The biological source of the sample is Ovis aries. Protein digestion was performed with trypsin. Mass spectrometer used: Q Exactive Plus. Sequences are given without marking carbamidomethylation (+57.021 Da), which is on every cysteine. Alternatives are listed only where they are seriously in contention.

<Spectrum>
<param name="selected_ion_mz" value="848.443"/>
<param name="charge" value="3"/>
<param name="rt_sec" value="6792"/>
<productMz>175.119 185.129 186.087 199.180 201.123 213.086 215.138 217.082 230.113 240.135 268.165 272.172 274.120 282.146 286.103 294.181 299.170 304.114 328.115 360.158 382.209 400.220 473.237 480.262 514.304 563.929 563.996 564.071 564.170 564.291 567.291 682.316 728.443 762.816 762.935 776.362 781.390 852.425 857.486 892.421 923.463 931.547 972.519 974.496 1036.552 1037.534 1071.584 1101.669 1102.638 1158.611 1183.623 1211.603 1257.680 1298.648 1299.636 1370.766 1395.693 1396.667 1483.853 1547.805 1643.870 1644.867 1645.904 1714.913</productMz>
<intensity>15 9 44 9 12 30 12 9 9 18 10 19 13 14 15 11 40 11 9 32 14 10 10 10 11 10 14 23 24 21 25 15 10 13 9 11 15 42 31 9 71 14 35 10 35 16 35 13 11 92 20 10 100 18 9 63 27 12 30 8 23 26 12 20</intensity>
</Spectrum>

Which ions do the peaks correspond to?
| m/z | ion |
|---|---|
| 175.119 | y1 |
| 272.172 | y2 |
| 514.304 | y4 |
| 728.443 | y6 |
| 857.486 | y7 |
| 972.519 | y8 |
| 1071.584 | y9 |
| 1158.611 | y10 |
| 1257.680 | y11 |
| 1370.766 | y12 |
| 1483.853 | y13 |
| 1643.870 | y14 |
| 1714.913 | y15 |
| 186.087 | b2 |
| 299.170 | b3 |
| 400.220 | b4 |
| 282.146 | b3-NH3 |
| 382.209 | b4-H2O |
| 185.129 | internal-AL |
| 215.138 | internal-LT |
| 217.082 | internal-SE |
| 230.113 | internal-AAS |
| 274.120 | internal-CL |
| 1644.867 | y14 isotope |

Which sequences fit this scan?
NALTAASEAACLIVSVDETIKNPR - 99%

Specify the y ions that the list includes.
y1, y2, y4, y6, y7, y8, y9, y10, y11, y12, y13, y14 and y15.